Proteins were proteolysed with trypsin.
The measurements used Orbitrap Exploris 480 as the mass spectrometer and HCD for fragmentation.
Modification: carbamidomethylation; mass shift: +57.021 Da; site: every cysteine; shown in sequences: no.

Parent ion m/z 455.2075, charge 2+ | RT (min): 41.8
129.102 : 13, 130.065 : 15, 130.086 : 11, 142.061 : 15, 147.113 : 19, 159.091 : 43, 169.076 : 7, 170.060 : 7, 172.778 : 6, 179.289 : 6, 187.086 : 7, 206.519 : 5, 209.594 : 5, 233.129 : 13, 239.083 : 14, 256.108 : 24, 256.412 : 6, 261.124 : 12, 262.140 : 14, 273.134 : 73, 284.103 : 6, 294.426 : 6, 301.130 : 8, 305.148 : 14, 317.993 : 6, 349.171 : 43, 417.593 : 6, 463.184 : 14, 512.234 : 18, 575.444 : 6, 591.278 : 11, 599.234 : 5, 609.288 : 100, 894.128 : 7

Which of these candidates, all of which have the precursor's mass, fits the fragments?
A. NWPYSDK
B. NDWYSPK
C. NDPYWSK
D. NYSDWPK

Option A: NWPYSDK.

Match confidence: 99%
Labelled peaks:
m/z 609.288: y5
m/z 273.134: a2
m/z 349.171: y3
m/z 159.091: Imm-W
m/z 147.113: y1
m/z 512.234: y4
m/z 463.184: PYSD internal
m/z 262.140: y2
m/z 305.148: y5(2+)
m/z 233.129: PY-28 internal
m/z 129.102: y1-18
m/z 261.124: PY internal
m/z 591.278: y5-18
m/z 130.086: y1-17
m/z 301.130: b2
m/z 284.103: b2-17